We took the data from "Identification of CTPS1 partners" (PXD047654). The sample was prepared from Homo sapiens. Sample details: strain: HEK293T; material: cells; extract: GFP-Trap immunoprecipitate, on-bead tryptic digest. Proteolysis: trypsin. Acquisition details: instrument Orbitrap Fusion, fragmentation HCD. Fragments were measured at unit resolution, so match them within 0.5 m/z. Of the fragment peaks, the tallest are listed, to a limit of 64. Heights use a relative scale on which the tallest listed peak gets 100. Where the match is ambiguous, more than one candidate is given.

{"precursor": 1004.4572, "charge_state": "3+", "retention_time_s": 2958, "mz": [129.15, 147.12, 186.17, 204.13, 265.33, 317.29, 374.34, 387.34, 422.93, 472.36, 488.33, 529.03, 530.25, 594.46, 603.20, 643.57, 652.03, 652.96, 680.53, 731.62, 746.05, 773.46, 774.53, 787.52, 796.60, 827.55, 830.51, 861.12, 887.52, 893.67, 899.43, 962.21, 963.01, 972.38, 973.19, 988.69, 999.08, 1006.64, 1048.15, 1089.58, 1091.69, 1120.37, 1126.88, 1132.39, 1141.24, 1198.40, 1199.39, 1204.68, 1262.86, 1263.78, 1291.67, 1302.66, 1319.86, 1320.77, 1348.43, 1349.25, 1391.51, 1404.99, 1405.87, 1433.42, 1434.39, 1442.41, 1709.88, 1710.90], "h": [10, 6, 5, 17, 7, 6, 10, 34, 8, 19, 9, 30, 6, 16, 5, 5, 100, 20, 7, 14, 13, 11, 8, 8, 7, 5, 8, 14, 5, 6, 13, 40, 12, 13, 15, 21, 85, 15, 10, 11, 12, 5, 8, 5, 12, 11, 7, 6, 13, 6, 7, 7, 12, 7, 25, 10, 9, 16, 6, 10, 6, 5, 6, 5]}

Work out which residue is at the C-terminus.
Residue: lysine (K).

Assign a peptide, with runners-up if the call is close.
RRTDEDAVLMDGMTESDTASVNENGLGK
Match confidence: 0.99

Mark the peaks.
y1: 147.12
y2: 204.13
y3: 317.29
y4: 374.34
y5: 488.33
y7: 731.62
y8: 830.51
y10: 988.69
y11: 1089.58
y12: 1204.68
y13: 1291.67
y17: 1709.88
y22++: 1120.37
b4++: 265.33
b6: 773.46
b6++: 387.34
b7++: 422.93
b8++: 472.36
b9++: 529.03
b10++: 594.46
b11: 1302.66
b11++: 652.03
b12++: 680.53
b13++: 746.05
b14++: 796.60
b15++: 861.12
b17++: 962.21
b19++: 1048.15
b20++: 1091.69
b21++: 1141.24
b22++: 1198.40
b23++: 1262.86
b24++: 1319.86
b25++: 1348.43
b26++: 1404.99
b27++: 1433.42
y2-H2O: 186.17
b14-H2O++: 787.52
a1 or y1-H2O: 129.15
y9-H2O or b25+++: 899.43
y17 13C: 1710.90

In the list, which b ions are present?
b4, b6, b7, b8, b9, b10, b11, b12, b13, b14, b15, b17, b19, b20, b21, b22, b23, b24, b25, b26 and b27.

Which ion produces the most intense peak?
The peak at m/z 652.03 is b11++: the first 11 residues (RRTDEDAVLMD), charge 2+.

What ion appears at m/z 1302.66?
The signal at m/z 1302.66 is annotated b11: the first 11 residues (RRTDEDAVLMD), charge 1+.

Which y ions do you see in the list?
y1, y2, y3, y4, y5, y7, y8, y10, y11, y12, y13, y17 and y22.